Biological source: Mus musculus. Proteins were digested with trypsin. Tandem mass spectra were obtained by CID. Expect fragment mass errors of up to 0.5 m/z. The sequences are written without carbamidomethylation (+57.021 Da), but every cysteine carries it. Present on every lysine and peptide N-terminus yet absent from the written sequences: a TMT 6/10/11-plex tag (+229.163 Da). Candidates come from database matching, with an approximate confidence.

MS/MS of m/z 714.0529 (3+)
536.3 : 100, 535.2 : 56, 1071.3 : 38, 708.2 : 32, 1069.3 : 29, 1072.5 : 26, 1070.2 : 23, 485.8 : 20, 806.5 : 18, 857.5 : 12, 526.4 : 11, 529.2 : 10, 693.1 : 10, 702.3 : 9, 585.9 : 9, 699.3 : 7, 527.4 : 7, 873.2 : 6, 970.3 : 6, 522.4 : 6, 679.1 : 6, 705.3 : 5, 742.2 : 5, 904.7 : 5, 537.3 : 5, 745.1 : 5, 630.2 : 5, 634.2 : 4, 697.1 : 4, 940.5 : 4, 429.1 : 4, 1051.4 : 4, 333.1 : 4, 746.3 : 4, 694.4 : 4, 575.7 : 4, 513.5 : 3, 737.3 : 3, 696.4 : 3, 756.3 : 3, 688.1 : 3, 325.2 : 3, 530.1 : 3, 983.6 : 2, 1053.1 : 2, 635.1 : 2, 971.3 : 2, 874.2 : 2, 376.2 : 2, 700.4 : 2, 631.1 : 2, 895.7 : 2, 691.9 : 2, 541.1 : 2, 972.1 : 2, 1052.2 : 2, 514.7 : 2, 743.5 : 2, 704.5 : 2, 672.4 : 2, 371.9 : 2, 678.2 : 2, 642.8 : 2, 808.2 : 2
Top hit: DLNGIDLTPVQDTPVASR - 99%
Elemental formula: C89[13C]4H155N24[15N]O32; Mass error: -0.3 ppm; Cleavages seen: 8 of 17; Organism: Mus musculus; Observed mass: 2139.137 Da
Fragment ions:
536.3 : 100 b8(2+), 535.2 : 56 y10(2+), 1071.3 : 38 b8, 708.2 : 32 p-H2O(3+), 1069.3 : 29 y10, 1072.5 : 26 ?, 1070.2 : 23 y10 iso1, 485.8 : 20 ?, 806.5 : 18 b13(2+), 857.5 : 12 ?, 526.4 : 11 y10-H2O(2+) or y10-NH3(2+), 529.2 : 10 y5, 693.1 : 10 ?, 702.3 : 9 ?, 585.9 : 9 y11(2+), 699.3 : 7 ?, 527.4 : 7 ?, 873.2 : 6 y8, 970.3 : 6 b7, 522.4 : 6 ?, 679.1 : 6 ?, 705.3 : 5 ?, 742.2 : 5 b5, 904.7 : 5 ?, 537.3 : 5 ?, 745.1 : 5 y7, 630.2 : 5 y6, 634.2 : 4 ?, 697.1 : 4 ?, 940.5 : 4 ?, 429.1 : 4 ?, 1051.4 : 4 y10-H2O, 333.1 : 4 y3, 746.3 : 4 ?, 694.4 : 4 ?, 575.7 : 4 ?, 513.5 : 3 ?, 737.3 : 3 ?, 696.4 : 3 ?, 756.3 : 3 ?, 688.1 : 3 ?, 325.2 : 3 ?, 530.1 : 3 y5 iso1, 983.6 : 2 ?, 1053.1 : 2 ?, 635.1 : 2 ?, 971.3 : 2 b7 iso1, 874.2 : 2 y8 iso1, 376.2 : 2 ?, 700.4 : 2 ?, 631.1 : 2 y6 iso1, 895.7 : 2 ?, 691.9 : 2 ?, 541.1 : 2 ?, 972.1 : 2 ?, 1052.2 : 2 y10-H2O iso1, 514.7 : 2 ?, 743.5 : 2 ?, 704.5 : 2 ?, 672.4 : 2 ?, 371.9 : 2 ?, 678.2 : 2 ?, 642.8 : 2 ?, 808.2 : 2 ?